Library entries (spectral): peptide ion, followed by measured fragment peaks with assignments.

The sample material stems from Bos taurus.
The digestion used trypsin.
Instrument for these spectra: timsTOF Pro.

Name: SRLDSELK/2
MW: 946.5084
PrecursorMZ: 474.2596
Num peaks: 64
223.145 1
227.112 2 b2-NH3
260.194 6 y2
276.778 2
287.945 1
295.174 2
311.833 2
328.853 2
329.228 4 a3
330.164 2 SEL internal
357.229 2 b3
392.756 1
392.868 1
396.215 1
400.263 5
411.110 2
415.961 2
422.739 2
437.213 2
443.184 1
445.193 2 LDSE internal
455.231 4
457.241 2
470.193 1
472.248 33 b4
476.270 2 y4
476.287 1
496.238 3
514.245 2
514.277 2
524.239 1
525.222 4
531.285 5 a5
541.213 1
541.272 6 b5-H2O
543.250 1
558.296 2
559.276 27 b5
576.246 1
576.304 8
591.298 2 y5
607.290 1
612.312 1
630.310 2
643.320 1
653.276 2
655.333 2
658.304 4
660.327 51 a6
670.317 3 b6-H2O
671.301 4 b6-NH3
688.324 100 b6
704.380 5 y6
706.337 2
714.413 2
739.388 1
755.397 4
773.409 34 a7
801.409 14 b7
802.762 2
817.412 8
818.429 5
843.439 2
947.510 19 parent
Chance of being right: 0.99